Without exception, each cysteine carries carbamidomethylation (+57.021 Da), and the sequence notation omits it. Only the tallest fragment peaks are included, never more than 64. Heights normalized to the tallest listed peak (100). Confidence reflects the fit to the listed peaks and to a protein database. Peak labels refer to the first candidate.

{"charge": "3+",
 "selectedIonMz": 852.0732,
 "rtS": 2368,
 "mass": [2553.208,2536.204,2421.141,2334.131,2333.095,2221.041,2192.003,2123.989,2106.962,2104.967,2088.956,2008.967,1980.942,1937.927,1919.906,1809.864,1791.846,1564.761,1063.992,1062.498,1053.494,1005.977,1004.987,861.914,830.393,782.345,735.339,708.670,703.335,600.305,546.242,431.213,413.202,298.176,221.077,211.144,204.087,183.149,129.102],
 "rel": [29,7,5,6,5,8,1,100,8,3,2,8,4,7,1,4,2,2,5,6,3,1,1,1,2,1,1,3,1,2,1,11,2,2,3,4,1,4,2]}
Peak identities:
b19: 2123.989
y4: 431.213
b20: 2221.041
b18: 2008.967
b19-NH3: 2106.962
b17: 1937.927
b21: 2334.131
b19 2+: 1062.498
b22: 2421.141
int. PL: 211.144
int. PL-CO: 183.149
b16: 1809.864
y2: 221.077
b19-H2O 2+: 1053.494
int. PLS: 298.176
b5: 600.305
b16-H2O: 1791.846
b7: 830.393
y4-H2O: 413.202
b13: 1564.761
b17-H2O: 1919.906
b15 2+: 861.914
b18 2+: 1004.987
y5: 546.242
Leading candidate: RSLQDTEEKSRSFSASQADPLSD 0.99
Mods: none
Chemical formula: C104H168N32O43
Error: +1.4 ppm
Bond coverage: 11 of 22
Organism: Homo sapiens

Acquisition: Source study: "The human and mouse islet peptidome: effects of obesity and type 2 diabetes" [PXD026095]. Species in the dataset: Homo sapiens and Mus musculus. Enzyme: none (no digestion step). Spectra were acquired on Q Exactive.